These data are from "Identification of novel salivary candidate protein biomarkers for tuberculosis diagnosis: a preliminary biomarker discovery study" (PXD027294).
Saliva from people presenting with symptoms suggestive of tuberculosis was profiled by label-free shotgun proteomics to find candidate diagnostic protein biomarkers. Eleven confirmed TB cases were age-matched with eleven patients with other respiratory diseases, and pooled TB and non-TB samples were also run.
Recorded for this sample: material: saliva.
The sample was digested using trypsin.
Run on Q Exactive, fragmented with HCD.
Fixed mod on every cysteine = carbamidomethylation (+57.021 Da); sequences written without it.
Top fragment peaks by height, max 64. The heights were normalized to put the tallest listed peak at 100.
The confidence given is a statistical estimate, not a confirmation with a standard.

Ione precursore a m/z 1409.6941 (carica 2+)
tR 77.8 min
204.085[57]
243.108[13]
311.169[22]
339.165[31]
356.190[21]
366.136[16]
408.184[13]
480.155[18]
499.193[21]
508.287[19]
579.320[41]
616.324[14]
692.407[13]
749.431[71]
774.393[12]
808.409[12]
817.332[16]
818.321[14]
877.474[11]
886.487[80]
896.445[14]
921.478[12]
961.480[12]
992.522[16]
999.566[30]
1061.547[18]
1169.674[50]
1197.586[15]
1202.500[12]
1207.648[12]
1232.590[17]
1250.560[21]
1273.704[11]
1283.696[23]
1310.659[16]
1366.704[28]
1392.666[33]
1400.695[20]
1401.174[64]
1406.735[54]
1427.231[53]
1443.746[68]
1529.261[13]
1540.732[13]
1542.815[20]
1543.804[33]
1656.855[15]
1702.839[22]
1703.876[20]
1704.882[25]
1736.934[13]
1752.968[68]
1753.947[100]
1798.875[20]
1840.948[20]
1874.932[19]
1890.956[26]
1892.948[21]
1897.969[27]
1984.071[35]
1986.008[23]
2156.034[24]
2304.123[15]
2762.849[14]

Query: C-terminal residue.
Arginine, i.e. R.

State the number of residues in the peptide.
The peptide has 27 residues.

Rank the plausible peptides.
QAGVCFGDSGSPLVCNGLIHGIASFVR
P(correct): 99%

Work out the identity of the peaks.
  508.287 y4+
  579.320 y5+
  692.407 y6+
  749.431 y7+
  886.487 y8+
  999.566 y9+
  1169.674 y11+
  1283.696 y12+
  1443.746 y13+
  1542.815 y14+
  1752.968 y16+
  1984.071 y19+
  992.522 y19++
  356.190 b4+
  339.165 b4-NH3+
  499.193 b5-NH3+
  817.332 b8-H2O+
  818.321 b8-NH3+
  1400.695 parent-H2O++
  1401.174 parent-NH3++
  480.155 internal-CFGD

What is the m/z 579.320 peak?
m/z 579.320: y5+, the last 5 residues (ASFVR), charge 1+.

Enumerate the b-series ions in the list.
b4.